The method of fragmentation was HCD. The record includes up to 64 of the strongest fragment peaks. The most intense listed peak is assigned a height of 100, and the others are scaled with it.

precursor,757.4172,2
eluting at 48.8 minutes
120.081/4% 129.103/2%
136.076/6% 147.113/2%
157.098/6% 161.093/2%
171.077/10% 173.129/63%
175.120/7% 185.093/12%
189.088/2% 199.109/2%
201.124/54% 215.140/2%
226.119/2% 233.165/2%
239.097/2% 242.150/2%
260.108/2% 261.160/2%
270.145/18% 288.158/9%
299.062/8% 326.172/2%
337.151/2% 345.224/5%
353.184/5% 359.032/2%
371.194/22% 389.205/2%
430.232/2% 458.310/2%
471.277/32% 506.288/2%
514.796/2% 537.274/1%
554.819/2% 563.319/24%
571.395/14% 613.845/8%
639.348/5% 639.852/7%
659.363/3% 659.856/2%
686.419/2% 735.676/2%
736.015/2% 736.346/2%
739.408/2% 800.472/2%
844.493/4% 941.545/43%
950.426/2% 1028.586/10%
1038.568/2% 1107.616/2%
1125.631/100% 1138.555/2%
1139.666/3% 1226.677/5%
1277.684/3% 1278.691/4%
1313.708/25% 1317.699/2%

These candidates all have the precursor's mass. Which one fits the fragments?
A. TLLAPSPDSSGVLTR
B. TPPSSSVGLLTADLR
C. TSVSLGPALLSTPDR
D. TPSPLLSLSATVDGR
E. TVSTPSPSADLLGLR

Pick E, TVSTPSPSADLLGLR.

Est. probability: 99%
Annotated peaks: y1 (175.12) | y3 (345.22) | y4 (458.31) | y5 (571.40) | y6 (686.42) | y8 (844.49) | y9 (941.55) | y9^2 (471.28) | y10 (1028.59) | y10^2 (514.80) | y11 (1125.63) | y11^2 (563.32) | y12 (1226.68) | y12^2 (613.85) | y13 (1313.71) | b2 (201.12) | b3 (288.16) | b4 (389.21) | y11-18 (1107.62) | b3-18 (270.15) | b4-18 (371.19) | a2 (173.13) | internal-PS-28 (157.10) | internal-ST-28 (161.09) | internal-ST-18 (171.08) | internal-PS (185.09) | internal-ST (189.09) | internal-TP (199.11)